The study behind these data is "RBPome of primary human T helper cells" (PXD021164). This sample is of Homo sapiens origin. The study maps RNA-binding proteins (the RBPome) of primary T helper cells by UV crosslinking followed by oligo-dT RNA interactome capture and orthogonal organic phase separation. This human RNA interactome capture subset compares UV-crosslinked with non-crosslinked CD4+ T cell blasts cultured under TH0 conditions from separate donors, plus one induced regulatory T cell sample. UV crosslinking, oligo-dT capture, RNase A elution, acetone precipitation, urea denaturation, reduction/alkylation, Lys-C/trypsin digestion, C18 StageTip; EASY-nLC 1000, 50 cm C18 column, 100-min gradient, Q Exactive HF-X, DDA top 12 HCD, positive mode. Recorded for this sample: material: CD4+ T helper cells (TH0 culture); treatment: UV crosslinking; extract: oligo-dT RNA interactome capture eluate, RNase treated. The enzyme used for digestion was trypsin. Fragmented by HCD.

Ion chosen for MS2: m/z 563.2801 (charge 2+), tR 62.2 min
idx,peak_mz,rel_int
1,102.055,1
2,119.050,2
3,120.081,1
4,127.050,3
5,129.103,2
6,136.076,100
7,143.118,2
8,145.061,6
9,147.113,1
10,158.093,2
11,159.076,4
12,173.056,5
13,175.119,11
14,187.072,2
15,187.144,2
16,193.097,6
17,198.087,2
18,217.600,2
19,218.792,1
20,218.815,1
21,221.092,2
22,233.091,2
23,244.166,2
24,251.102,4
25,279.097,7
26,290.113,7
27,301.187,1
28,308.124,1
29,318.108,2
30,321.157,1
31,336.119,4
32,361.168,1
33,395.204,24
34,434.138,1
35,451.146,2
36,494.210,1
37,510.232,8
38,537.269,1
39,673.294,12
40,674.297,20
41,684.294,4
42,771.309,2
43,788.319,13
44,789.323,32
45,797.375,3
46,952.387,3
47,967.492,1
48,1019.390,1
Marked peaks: 136.076 (immonium Y); 158.093 (y1-NH3); 159.076 (b2); 175.119 (y1); 198.087 (b3-H2O); 308.124 (int(D(+57.02)Y-CO)); 321.157 (y2-NH3); 336.119 (int(D(+57.02)Y)); 510.232 (y3); 684.294 (y5); 797.375 (y6); 967.492 (y8)
ID: GTGLLSSD(+57.02)YR
Reliability: uncertain
Lower-ranked matches: n/a
Precursor neutral mass: 1124.546 Da